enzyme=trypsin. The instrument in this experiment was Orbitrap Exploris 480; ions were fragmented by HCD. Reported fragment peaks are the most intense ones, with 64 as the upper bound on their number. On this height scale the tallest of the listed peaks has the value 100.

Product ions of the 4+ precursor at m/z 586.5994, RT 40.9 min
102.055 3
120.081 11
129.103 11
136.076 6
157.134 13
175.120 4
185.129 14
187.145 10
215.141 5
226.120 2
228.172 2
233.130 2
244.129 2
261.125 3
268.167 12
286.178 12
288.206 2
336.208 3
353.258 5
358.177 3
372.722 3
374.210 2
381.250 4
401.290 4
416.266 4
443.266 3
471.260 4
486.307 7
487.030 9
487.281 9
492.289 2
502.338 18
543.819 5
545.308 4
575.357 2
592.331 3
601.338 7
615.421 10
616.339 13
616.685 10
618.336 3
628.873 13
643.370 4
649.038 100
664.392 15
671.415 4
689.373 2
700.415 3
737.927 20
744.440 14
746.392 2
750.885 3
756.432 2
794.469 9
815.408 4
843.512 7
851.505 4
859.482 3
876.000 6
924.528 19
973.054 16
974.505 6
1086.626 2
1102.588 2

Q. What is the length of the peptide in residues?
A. The peptide is 22 residues long.

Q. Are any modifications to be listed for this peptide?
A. No modification to report.

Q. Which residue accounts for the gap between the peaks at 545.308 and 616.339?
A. The two peaks differ by 71.031; this matches alanine (A), residue mass 71.037.

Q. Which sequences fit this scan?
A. LATLPPYLFAGIDKVKAEVAAR [probable, 90%]

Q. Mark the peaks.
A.
- 649.038: y18+++
- 737.927: y14++
- 924.528: y17++
- 973.054: y18++
- 664.392: y13++
- 744.440: y7
- 185.129: b2
- 628.873: y12++
- 616.339: y6
- 157.134: a2
- 268.167: b3-H2O
- 286.178: b3
- 120.081: F immonium
- 616.685: y17+++
- 187.145: TL-CO internal
- 794.469: y15++
- 843.512: y8
- 486.307: y9++
- 876.000: y16++
- 136.076: Y immonium
- 215.141: TL internal
- 543.819: y10++
- 545.308: y5
- 643.370: b18+++
- 381.250: b4-H2O
- 851.505: b8-H2O
- 471.260: LPPY internal
- 416.266: y4
- 175.120: y1
- 372.722: y7++
- 358.177: PPY internal
- 261.125: PY internal
- 102.055: E immonium
- 618.336: PPYLF internal
- 443.266: y13+++
- 1086.626: y10
- 756.432: b7
- 233.130: PY-CO internal
- 244.129: DK internal
- 228.172: KV internal
- 689.373: PPYLFA internal
- 374.210: PYL internal
- 575.357: b6-H2O
- 492.289: y14+++

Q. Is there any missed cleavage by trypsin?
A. The enzyme failed to cut after K14 and K16, giving a count of 2.

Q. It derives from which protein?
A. LL-diaminopimelate aminotransferase (dapL, Q72BI1, Nitratidesulfovibrio vulgaris), residues 10 to 31.